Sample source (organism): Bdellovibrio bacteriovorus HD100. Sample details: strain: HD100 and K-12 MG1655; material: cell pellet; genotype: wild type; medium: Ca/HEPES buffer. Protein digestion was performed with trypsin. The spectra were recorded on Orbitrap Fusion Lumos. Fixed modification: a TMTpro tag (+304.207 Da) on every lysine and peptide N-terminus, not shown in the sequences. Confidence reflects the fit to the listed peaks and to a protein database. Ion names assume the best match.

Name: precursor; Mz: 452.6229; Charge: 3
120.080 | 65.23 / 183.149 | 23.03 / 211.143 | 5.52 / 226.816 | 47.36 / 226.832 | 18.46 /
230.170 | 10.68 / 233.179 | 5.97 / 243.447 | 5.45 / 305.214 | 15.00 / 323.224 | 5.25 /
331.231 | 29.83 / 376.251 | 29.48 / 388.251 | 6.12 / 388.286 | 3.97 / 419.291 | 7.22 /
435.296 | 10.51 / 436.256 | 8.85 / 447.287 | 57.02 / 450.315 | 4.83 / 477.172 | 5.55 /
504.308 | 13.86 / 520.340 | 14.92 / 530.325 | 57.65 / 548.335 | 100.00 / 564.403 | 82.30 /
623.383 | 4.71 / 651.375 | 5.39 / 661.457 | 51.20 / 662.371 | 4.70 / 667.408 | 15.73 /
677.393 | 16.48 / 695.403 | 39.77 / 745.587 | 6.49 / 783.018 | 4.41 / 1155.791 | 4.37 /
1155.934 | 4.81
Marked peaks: 564.40 [y2], 661.46 [y3], 331.23 [y3++], 376.25 [b1], 447.29 [b2], 548.34 [b3], 695.40 [b4], 530.33 [b3-H2O], 677.39 [b4-H2O], 419.29 [a2], 520.34 [a3], 667.41 [a4], 183.15 [internal-PL-CO], 211.14 [internal-PL], 120.08 [F immonium], 305.21 [tag ion]
Suggested sequence: AATFPLK (confidence 95%)
Molecular formula: C52[13C]14H108N10[15N]4O15
Calculated mass: 1354.8470 Da
Error: -0.1 ppm
Intensity explained: 77%
Bonds covered: 5 of 6
Source protein: Cytochrome c domain-containing protein (Bd2529, Q6MK81)
Stretches of unproven order: L6-K7